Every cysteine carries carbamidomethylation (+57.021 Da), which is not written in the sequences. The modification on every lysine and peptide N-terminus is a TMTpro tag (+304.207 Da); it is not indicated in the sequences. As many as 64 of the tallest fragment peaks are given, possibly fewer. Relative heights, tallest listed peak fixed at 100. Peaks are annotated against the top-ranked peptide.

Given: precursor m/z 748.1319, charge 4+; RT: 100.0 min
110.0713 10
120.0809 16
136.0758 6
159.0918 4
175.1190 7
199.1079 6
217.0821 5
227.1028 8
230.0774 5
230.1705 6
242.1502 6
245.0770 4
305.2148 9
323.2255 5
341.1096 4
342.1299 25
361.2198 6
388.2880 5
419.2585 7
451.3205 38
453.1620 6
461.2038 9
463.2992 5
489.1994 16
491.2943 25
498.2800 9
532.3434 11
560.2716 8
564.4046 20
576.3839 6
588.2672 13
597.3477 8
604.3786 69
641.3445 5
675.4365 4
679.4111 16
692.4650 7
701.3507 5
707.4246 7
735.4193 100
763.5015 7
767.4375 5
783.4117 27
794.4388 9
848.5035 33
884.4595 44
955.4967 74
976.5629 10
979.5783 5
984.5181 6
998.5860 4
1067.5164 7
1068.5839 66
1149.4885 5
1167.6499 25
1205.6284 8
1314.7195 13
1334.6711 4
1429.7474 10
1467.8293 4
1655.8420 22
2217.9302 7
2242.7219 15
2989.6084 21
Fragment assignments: 175.12 = y1 +R; 361.22 = y3 +SV; 498.28 = y4 +H; 597.35 = y5 +V; 783.41 = y7 +GE; 884.46 = y8 +T; 955.50 = y9 +A; 1068.58 = y10 +I; 1167.65 = y11 +V; 1314.72 = y12 +F; 1429.75 = y13 +D; 1655.84 = y15 +PE; 491.29 = b1 +W; 604.38 = b2 +L; 735.42 = b3 +M; 848.50 = b4 +L; 976.56 = b5 +Q; 1205.63 = b7 +ND; 1334.67 = b8 +E; 463.30 = a1; 576.38 = a2; 707.42 = a3; 199.11 = int EP-CO; 217.08 = int DE-CO; 227.10 = int EP; 230.08 = int ND; 242.15 = int LQ; 245.08 = int DE; 342.13 = int DEP; 489.20 = int PEDF; 588.27 = int PEDFV; 701.35 = int PEDFVI; 110.07 = Imm-H; 120.08 = Imm-F; 159.09 = Imm-W; 305.21 = tag ion
ID: WLMLQNDEPEDFVIATGEVHSVR (high, 99%)
Molecular formula: C127[13C]7H206N32[15N]2O41S | Precursor error: +0.3 ppm | Explained intensity: 74% | Cleavages seen: 18 of 22 | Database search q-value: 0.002 | Taxon: Rattus norvegicus | Measured neutral mass: 2988.498 Da | Specificity: one end was not made by the enzyme | Order not fixed by the main ion series: N6-D7, P9-E10, G17-E18, S21-V22

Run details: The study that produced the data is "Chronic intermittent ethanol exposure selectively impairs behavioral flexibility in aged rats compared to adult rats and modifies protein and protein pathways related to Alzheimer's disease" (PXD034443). Sample from Rattus norvegicus. Experimental condition: material: hippocampus; time: young adult (8 weeks old at start); tmt mix: ethanol gavage and water gavage rats; fraction: 1. The enzyme used for digestion was trypsin. Note that the instrument was Q Exactive HF.